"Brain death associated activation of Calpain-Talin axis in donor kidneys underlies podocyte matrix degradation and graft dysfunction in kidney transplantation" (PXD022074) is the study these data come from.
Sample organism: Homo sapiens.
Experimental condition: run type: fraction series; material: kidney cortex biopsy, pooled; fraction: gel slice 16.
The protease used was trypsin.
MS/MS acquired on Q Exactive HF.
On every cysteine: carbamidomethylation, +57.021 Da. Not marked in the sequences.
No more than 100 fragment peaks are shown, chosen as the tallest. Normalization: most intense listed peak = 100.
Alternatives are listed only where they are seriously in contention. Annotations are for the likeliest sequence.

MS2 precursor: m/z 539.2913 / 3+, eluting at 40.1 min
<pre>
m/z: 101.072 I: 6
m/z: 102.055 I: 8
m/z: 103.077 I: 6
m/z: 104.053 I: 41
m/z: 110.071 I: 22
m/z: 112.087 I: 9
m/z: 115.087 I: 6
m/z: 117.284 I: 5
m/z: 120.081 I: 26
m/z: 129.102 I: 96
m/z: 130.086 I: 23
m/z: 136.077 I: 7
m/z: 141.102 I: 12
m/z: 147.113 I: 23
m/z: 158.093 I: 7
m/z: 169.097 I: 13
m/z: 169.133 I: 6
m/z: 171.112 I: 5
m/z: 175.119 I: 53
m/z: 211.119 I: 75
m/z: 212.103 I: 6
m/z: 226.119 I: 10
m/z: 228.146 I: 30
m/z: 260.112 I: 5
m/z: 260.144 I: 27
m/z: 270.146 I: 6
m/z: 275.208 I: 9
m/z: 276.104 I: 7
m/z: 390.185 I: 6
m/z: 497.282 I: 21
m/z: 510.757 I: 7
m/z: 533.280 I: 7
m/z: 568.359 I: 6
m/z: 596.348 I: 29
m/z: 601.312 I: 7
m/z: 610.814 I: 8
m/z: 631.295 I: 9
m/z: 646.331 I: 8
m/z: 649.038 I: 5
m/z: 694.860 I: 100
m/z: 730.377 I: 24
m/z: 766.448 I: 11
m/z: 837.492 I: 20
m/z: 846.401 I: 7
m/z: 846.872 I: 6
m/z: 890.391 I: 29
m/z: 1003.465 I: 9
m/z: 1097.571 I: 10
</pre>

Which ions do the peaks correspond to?
175.119 is y1 | 260.144 is y4²⁺ | 390.185 is y6²⁺ | 510.757 is y9²⁺ | 610.814 is y11²⁺ | 646.331 is y12²⁺ | 694.860 is y13²⁺ | 228.146 is b2 | 497.282 is b5 | 596.348 is b6 | 766.448 is b8 | 837.492 is b9 | 1097.571 is b11 | 158.093 is y1-NH3 | 631.295 is y5-NH3 | 890.391 is y8-NH3 | 1003.465 is y9-NH3 | 211.119 is b2-NH3 | 568.359 is a6 | 533.280 is parent-H2O³⁺ | 141.102 is int. PA-CO | 169.097 is int. PA | 171.112 is int. LG | 270.146 is int. PAT | 102.055 is immonium E | 104.053 is immonium M | 112.087 is immonium R-NH3

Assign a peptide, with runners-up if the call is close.
- ARPATVLGAMEMGRR [99%]

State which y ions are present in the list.
y1, y4, y6, y9, y11, y12 and y13.

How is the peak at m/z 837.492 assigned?
m/z 837.492 = b9; the first 9 residues (ARPATVLGA), charge 1+.

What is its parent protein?
Aldo-keto reductase family 7 member A3 (AKR7A3, O95154), residues 8 to 22 (other genes whose proteins hold it: 1).

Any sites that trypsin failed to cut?
1 in total, after R14.